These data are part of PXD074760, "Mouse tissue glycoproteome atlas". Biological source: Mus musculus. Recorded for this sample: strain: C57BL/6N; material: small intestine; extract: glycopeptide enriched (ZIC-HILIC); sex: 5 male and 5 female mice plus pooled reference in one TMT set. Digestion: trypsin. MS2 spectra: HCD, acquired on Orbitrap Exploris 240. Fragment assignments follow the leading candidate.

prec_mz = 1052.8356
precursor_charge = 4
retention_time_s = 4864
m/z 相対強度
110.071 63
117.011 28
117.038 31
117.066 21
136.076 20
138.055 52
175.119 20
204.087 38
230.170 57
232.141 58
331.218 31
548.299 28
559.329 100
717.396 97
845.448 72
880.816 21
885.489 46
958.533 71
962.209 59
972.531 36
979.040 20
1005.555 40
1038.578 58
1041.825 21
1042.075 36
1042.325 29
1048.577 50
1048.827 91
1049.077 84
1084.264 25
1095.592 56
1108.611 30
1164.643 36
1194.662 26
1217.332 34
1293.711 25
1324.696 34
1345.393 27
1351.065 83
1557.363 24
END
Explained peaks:
m/z 110.071: imm H
m/z 136.076: imm Y
m/z 175.119: y_1
m/z 230.170: intact tag
m/z 232.141: y_2
m/z 331.218: b_1
m/z 548.299: y_10^2
m/z 559.329: b_3
m/z 717.396: b_5
m/z 845.448: y_8
m/z 885.489: b_7
m/z 958.533: y_9
m/z 962.209: y_23^3
m/z 972.531: b_22^3
m/z 1005.555: b_23^3
m/z 1038.578: b_24^3
m/z 1048.577: precursor-17^4
m/z 1048.827: precursor-17^4+i
m/z 1049.077: precursor-17^4+2i
m/z 1084.264: b_25^3
m/z 1095.592: y_10
m/z 1108.611: y_27^3
m/z 1164.643: b_27^3
m/z 1194.662: y_11
m/z 1217.332: y_31^3
m/z 1324.696: b_11
m/z 1345.393: b_33^3
m/z 1557.363: b_24^2
Best candidate: [+229.1629]-TLDGTPAPNIDK[+229.1629]TELVERTEYLVVHLQGSLVEGR
Confidence: good
Error: +5.7 ppm
Matched intensity: 77%
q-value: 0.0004
Source protein: Aminopeptidase N (Anpep, P97449)
Measured neutral mass: 4207.313 Da
Order not fixed by the main ion series: L2-D3, G4-T5, P6-A7, P8-D11, K12-L22, G28-E32